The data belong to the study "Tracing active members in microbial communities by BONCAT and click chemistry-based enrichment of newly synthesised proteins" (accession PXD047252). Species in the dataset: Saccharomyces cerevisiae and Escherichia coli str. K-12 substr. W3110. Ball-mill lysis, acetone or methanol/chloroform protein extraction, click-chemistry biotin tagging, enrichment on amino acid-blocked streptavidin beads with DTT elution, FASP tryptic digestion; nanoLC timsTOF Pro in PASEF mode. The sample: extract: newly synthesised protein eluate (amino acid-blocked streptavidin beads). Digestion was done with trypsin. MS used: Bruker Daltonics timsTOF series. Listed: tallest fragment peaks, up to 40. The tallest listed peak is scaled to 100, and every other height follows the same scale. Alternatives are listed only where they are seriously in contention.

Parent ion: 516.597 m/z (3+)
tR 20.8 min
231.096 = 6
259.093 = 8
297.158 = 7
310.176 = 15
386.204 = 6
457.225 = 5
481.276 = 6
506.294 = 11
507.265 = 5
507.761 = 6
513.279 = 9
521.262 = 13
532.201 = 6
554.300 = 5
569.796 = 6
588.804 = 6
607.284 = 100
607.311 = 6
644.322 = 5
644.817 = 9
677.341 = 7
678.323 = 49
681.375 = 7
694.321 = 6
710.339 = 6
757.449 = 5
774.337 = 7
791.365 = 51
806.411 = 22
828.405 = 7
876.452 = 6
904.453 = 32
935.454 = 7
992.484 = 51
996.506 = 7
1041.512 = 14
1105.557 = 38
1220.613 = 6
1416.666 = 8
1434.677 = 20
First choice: IEEALGEKAPYN[Deamidated]GR (good, 90%)
Protein's organism: Escherichia coli | Residues whose order the peaks leave open: P10-R14
Annotated peaks:
607.284,y5
992.484,y9
678.323,y6
1105.557,y10
806.411,y7
1434.677,y13
644.817,y12-17^2
1416.666,y13-18
259.093,internal-EE
935.454,y8
588.804,y11^2
386.204,internal-GEKA
231.096,internal-EE-28
644.322,y12-18^2